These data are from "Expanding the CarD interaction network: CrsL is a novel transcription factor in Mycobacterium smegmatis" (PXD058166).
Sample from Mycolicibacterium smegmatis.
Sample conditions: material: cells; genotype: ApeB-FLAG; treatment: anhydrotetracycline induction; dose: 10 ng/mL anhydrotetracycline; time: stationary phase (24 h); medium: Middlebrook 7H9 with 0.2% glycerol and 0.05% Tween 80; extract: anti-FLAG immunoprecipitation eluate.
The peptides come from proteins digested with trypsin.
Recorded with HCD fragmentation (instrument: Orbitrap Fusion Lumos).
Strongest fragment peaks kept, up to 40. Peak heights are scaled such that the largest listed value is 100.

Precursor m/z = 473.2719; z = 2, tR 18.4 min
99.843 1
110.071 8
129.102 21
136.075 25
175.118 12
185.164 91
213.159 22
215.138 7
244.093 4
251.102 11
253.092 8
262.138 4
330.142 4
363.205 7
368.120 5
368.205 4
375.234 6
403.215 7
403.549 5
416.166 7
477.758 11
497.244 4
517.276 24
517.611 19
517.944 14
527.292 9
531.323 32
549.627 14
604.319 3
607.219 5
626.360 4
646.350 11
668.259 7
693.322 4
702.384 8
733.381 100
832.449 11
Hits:
1) IVSDGVVTR (confident)
Formula: C40H72N12O14
Monoisotopic mass: 944.5291 Da
Precursor mass error: +0.2 ppm
Matched intensity: 53%
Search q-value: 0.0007
From protein: amidase (amiC, I7FBP3)
Organism: Mycolicibacterium smegmatis
Order not fixed by the main ion series: G5-V6, V7-T8
Assigned peaks:
- y1, 175.12
- a2, 185.16
- b2, 213.16
- y3, 375.23
- y5, 531.32
- y6, 646.35
- y7, 733.38
- y8, 832.45